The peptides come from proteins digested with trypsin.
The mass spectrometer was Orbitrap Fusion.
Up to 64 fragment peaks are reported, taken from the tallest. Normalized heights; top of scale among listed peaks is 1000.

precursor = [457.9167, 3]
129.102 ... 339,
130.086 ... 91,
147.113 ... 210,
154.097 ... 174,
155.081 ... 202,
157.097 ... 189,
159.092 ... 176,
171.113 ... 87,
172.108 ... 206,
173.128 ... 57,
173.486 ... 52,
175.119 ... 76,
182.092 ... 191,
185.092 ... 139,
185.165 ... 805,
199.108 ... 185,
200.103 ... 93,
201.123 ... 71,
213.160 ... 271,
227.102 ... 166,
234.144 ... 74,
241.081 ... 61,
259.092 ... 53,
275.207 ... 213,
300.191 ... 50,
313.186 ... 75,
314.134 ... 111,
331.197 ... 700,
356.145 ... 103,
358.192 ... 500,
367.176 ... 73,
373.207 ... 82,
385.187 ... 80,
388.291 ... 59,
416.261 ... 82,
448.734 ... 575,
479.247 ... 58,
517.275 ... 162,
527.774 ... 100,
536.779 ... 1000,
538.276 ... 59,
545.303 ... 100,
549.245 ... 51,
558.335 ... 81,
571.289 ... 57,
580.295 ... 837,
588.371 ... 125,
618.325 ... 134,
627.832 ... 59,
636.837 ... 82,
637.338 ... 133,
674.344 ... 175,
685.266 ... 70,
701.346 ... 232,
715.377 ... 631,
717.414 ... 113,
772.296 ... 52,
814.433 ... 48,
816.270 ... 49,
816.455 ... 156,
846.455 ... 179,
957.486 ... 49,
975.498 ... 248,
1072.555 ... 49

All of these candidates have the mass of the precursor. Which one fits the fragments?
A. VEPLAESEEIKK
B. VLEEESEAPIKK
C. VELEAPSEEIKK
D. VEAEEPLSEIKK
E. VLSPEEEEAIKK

Chosen: E (VLSPEEEEAIKK).

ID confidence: 0.99
Identified fragments: 129.102 = y1-H2O, 130.086 = y1-NH3, 147.113 = y1, 185.165 = a2, 213.160 = b2, 275.207 = y2, 300.191 = b3, 314.134 = internal SPE, 356.145 = internal PEE, 388.291 = y3, 479.247 = y8-H2O++, 527.774 = y9-H2O++, 536.779 = y9++, 571.289 = y10-H2O++, 580.295 = y10++, 588.371 = y5, 627.832 = y11-H2O++, 636.837 = y11++, 685.266 = internal PEEEEA, 717.414 = y6, 846.455 = y7, 957.486 = y8-H2O, 975.498 = y8, 1072.555 = y9